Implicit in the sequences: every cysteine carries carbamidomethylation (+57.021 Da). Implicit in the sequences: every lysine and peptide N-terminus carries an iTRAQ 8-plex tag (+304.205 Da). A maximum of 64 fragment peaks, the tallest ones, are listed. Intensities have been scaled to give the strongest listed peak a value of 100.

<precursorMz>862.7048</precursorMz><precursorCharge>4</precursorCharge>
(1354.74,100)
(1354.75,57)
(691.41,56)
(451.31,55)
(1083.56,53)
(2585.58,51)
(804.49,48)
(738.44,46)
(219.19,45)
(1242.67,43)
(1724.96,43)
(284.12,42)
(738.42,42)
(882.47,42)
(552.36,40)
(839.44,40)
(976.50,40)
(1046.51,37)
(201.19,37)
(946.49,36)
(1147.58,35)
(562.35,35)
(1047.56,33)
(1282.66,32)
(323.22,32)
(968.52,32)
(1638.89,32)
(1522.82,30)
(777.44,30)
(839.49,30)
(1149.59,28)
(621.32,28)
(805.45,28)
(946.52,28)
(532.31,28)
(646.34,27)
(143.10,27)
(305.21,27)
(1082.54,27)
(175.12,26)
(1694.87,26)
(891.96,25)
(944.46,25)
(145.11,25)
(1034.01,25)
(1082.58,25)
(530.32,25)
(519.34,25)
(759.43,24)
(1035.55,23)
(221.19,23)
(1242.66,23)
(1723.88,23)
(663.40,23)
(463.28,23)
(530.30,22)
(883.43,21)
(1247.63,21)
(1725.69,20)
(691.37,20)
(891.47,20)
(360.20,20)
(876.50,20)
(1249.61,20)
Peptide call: KMEEDLPADGSVADVSLNETGETK, probability 99%
Molecular formula: C125[13C]21H243N36[15N]3O53S | Mass error: +1.3 ppm | Explained intensity: 31% | Bonds covered: 12 of 23 | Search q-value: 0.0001
Fragment assignments: PAD internal = 284.12, whole tag = 305.21, y2 = 552.36, y3-H2O = 663.40, y10++ = 691.37, y4 = 738.44, b10-NH3++ = 839.44, y5 = 839.49, b11-H2O++ = 882.47, b11++ = 891.47, y6 = 968.52, b13++ = 976.50, b14++ = 1034.01, y7 = 1082.58, b15++ = 1083.56, y9 = 1282.66, b6 = 1354.75, b8 = 1522.82, b10 = 1694.87

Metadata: Biological source: Arachis hypogaea. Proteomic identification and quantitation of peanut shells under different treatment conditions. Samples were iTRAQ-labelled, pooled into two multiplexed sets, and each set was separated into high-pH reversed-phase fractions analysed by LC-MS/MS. The proteins were cleaved with trypsin. MS used: TripleTOF 5600.